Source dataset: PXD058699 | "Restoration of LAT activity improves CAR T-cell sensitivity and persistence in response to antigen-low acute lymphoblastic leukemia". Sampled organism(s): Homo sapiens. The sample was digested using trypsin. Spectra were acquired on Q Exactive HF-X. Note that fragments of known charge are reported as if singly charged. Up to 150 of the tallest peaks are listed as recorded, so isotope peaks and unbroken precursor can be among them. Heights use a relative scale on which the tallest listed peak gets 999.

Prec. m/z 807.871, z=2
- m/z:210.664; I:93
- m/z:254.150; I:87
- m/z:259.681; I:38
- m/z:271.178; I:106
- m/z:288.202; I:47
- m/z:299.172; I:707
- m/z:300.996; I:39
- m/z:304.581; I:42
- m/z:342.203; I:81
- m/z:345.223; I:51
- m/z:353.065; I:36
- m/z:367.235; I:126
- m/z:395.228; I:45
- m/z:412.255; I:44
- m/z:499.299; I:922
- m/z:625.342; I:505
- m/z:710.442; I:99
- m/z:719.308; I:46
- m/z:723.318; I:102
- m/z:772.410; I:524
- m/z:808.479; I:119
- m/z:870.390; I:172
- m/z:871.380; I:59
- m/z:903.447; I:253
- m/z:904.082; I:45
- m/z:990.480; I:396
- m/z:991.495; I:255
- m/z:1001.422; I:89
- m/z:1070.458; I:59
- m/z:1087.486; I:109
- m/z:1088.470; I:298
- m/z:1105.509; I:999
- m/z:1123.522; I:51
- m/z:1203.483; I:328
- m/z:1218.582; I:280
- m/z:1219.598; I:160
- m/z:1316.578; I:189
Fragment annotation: {"288.20": "y2 +LR", "345.22": "y3 +G", "499.30": "y5 +PG", "723.32": "y7 +GS[+79.9663]", "870.39": "y8 +F", "1001.42": "y9 +M", "1088.47": "y10 +S", "1203.48": "y11 +D", "1316.58": "y12 +L", "299.17": "b3 +ANL", "412.26": "b4 +L", "625.34": "y7-H3PO4", "772.41": "y8-H3PO4", "903.45": "y9-H3PO4", "990.48": "y10-H3PO4", "1070.46": "y10-H2O", "1105.51": "y11-H3PO4", "1218.58": "y12-H3PO4", "395.23": "b4-NH3", "271.18": "a3", "342.20": "LLD internal"}
Call: ANLLDSMFGS[+79.9663]PGGLR, 99%
Modifications: phosphorylation on S10 | Chemical formula: C66H108N19O24PS | Monoisotopic mass: 1613.7273 Da | Matched intensity: 82% | Backbone bonds with an ion: 9 of 14 | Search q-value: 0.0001 | Source protein: POZ-, AT hook-, and zinc finger-containing protein 1 (PATZ1, Q9HBE1) | Protein's organism: Homo sapiens | Order not fixed by the main ion series: A1-L3, G9-S10, P11-G12, L14-R15